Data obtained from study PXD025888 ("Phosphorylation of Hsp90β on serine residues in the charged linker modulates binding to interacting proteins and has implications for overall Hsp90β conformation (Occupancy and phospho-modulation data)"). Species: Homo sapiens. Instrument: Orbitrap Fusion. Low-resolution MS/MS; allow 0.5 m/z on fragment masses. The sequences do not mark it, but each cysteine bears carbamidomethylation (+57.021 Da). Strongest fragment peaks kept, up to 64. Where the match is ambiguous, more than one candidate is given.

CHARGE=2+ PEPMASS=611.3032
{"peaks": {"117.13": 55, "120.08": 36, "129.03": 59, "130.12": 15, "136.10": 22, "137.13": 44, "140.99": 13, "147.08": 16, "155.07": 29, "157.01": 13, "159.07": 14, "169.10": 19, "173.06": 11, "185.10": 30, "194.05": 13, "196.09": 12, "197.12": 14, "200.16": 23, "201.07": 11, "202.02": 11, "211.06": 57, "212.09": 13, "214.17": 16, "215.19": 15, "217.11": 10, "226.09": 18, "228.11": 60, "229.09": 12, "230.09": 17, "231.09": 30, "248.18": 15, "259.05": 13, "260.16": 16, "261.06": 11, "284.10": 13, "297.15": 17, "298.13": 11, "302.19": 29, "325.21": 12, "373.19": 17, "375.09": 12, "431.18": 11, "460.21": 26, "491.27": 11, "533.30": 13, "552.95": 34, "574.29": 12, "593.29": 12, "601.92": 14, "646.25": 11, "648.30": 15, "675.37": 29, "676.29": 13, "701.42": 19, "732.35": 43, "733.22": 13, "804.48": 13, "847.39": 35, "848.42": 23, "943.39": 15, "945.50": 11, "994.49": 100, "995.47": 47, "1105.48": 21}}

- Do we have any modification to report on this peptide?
  Yes. To report: a heavy SILAC label on K11.

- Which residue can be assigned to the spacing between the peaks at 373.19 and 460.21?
  gap=87.02; residue=serine (S); residue mass=87.03

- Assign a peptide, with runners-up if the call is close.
  VQFDGTNSAFK(+8.01) [0.99]

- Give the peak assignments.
  F immonium 120.08 | y1-H2O 137.13 | y1 155.07 | a2 200.16 | b2-NH3 211.06 | b2 228.11 | y2-H2O 284.10 | y2 302.19 | y3 373.19 | b3 375.09 | y4 460.21 | y5 574.29 | b6 648.30 | y6 675.37 | y6 M+1 676.29 | y7 732.35 | y7 M+1 733.22 | y8 847.39 | y8 M+1 848.42 | y9 994.49 | y9 M+1 995.47 | y10-NH3 1105.48

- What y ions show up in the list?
  y1, y2, y3, y4, y5, y6, y7, y8 and y9.

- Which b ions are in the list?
  b2, b3 and b6.

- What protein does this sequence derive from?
  Cytoskeleton-associated protein 2 (CKAP2, Q8WWK9), residues 607 to 617.